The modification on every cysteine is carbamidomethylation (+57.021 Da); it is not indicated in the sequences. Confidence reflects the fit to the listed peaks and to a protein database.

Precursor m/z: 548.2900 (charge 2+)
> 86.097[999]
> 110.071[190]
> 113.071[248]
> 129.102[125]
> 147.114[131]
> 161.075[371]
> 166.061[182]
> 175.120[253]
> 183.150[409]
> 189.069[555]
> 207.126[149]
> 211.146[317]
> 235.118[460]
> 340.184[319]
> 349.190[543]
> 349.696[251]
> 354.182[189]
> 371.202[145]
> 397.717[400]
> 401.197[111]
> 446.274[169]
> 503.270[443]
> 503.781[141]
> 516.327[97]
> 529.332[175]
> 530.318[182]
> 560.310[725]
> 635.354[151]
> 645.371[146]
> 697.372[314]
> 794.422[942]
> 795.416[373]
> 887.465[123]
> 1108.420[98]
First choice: GMLPHNTLGR
Reliability: 99%
Formula: C46H78N16O13S
Monoisotopic mass: 1094.5655 Da
Error: -0.0 ppm
Matched intensity: 61%
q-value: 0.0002
Source protein: Large ribosomal subunit protein uL13 (rplM, A0A0H2UNF0)
Taxon: Streptococcus pneumoniae
Observed mass: 1094.565 Da
Stretches of unproven order: G1-M2, T7-G9
What each peak is: y1 175.120, y4 446.274, y5 560.310, y6 697.372, y6²⁺ 349.190, y7 794.422, y7²⁺ 397.717, b2 189.069, y6-H2O²⁺ 340.184, a2 161.075, int(PH-CO) 207.126, int(PH) 235.118, immonium L/I 86.097, immonium H 110.071

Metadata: Species of origin: Streptococcus pneumoniae TIGR4. The sample: strain: TIGR4; material: purified 70S ribosome; extract: in-gel trypsin digest, three gel slices. Enzyme: trypsin. The peptides were measured on Q Exactive HF.